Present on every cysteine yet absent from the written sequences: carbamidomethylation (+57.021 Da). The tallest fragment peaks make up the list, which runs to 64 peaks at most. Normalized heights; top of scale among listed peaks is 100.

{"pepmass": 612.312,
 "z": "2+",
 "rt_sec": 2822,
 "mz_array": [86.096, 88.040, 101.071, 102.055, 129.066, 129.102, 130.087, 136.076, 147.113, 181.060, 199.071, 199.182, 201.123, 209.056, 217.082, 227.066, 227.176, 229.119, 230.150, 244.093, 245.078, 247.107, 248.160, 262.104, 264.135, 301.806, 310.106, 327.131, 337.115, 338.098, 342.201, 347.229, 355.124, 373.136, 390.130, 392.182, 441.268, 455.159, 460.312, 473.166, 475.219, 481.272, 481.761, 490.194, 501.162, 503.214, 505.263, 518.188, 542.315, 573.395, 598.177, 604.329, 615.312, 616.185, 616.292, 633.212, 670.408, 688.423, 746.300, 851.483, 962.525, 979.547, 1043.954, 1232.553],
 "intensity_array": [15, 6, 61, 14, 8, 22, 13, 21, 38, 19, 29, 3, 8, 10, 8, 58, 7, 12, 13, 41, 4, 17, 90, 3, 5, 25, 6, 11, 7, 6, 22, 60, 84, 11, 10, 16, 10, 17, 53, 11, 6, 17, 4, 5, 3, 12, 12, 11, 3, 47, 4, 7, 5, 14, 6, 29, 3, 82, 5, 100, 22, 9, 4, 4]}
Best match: EDQYDLLVTK (very strong)
Calculated monoisotopic mass: 1222.6081 Da | Backbone bonds with an ion: 8 of 9 | Protein: ubiquitinyl hydrolase 1 (SMACR_02643, A0A8S9A397) | Location: 977-986 | Order taken from the database: E1-D2
Peak annotations: y1 147.113; y2 248.160; y3 347.229; y4 460.312; y5 573.395; y6 688.423; y7 851.483; y8 979.547; b2 245.078; b3 373.136; y1-H2O 129.102; y1-NH3 130.087; y2-H2O 230.150; y6-H2O 670.408; y8-NH3 962.525; y8-H2O++ 481.272; y8-NH3++ 481.761; b2-H2O 227.066; b3-H2O 355.124; b4-H2O 518.188; b5-H2O 633.212; b6-H2O 746.300; a1 102.055; a2 217.082; internal LL-CO 199.182; internal VT 201.123; internal LL 227.176; internal DL 229.119; internal DQ 244.093; internal DLL 342.201; internal YDL 392.182; internal DLLV 441.268; internal YDLL 505.263; L/I immonium 86.096; D immonium 88.040; Q immonium 101.071; Y immonium 136.076

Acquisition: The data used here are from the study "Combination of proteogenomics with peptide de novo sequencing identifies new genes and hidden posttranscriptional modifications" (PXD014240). The sample under study is from Sordaria macrospora. Recorded for this sample: strain: R19027 (wild type); genotype: wild type; genome: PRJNA391581; material: mycelium; time: 7 days; medium: BMM liquid medium; method: trypsin digestion, pH 8. Proteolytic enzyme: trypsin.